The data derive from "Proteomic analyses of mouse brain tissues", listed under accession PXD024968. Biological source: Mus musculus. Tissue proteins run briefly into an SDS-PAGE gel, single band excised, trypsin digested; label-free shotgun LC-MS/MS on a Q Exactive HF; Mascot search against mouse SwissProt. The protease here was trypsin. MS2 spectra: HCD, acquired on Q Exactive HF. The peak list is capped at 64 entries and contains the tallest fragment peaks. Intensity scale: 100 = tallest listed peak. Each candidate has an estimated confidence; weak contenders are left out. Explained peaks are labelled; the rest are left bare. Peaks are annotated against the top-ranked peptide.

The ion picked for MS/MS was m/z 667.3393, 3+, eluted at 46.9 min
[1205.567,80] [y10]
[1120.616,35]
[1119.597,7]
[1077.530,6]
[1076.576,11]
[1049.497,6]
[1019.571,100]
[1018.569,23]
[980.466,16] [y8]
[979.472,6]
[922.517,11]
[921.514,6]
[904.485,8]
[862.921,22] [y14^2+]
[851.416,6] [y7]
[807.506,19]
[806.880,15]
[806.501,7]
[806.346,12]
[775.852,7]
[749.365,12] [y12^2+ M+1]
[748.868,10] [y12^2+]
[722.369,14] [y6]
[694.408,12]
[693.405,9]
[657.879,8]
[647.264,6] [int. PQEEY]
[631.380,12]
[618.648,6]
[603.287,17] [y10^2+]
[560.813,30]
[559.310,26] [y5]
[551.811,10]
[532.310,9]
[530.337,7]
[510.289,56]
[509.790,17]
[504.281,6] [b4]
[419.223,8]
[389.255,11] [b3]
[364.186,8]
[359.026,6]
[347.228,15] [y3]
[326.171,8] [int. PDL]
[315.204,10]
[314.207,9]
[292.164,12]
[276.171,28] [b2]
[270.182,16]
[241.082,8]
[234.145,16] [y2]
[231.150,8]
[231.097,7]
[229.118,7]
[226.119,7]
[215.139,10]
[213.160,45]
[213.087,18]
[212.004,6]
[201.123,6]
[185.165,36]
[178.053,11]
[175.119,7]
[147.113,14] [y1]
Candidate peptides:
1. FKLN(deam)YKPQEEYPDLSK (prob. 0.99)
Calculated mass: 1998.9939 Da; Mass error: +1.1 ppm; Intensity explained: 31%; Bond coverage: 11 of 15; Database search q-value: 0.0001; Protein's organism: Mus musculus; Precursor neutral mass: 1998.996 Da; Residues whose order the peaks leave open: F1-K2, Y5-K6, P7-Q8, P12-D13